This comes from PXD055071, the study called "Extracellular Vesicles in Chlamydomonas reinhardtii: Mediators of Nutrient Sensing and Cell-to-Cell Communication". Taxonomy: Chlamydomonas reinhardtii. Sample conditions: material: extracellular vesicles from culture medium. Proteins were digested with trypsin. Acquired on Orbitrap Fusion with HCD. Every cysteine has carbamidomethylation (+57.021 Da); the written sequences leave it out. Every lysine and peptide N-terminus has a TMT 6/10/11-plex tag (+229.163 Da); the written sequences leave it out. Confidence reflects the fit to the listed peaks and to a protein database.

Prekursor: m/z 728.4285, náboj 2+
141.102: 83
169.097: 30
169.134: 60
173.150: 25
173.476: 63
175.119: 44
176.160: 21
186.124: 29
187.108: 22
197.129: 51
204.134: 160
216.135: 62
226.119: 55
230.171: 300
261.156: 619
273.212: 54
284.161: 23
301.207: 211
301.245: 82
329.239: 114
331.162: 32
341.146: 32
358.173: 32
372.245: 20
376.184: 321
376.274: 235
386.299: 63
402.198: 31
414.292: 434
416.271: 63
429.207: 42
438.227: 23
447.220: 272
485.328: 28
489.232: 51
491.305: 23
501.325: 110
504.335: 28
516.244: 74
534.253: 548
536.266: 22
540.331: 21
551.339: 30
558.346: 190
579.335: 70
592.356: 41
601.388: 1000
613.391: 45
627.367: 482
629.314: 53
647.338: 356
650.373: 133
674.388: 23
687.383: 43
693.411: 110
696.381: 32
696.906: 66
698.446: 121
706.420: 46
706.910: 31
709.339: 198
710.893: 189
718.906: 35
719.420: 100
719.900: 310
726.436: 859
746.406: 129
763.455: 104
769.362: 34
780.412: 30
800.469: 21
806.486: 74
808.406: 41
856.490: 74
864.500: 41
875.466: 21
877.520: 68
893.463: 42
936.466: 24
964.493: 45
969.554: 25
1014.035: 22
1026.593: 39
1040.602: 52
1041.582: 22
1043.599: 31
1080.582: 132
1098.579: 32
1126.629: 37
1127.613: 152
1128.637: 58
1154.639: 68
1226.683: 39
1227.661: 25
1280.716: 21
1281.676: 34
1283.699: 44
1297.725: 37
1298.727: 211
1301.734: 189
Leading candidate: VSYAITTDK
Estimated confidence: 0.99
Calculated monoisotopic mass: 1454.8386 Da | Precursor error: +2.6 ppm | Matched intensity: 17% | Bonds covered: 8 of 8 | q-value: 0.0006 | Order not shown by the fragments: none
Annotation:
m/z 230.171: cleaved tag
m/z 301.245: a1
m/z 329.239: b1
m/z 376.274: y1
m/z 416.271: b2
m/z 491.305: y2
m/z 551.339: a3
m/z 579.335: b3
m/z 592.356: y3
m/z 650.373: b4
m/z 693.411: y4
m/z 719.420: precursor-H2O++
m/z 763.455: b5
m/z 806.486: y5
m/z 864.500: b6
m/z 877.520: y6
m/z 1040.602: y7
m/z 1080.582: b8
m/z 1127.613: y8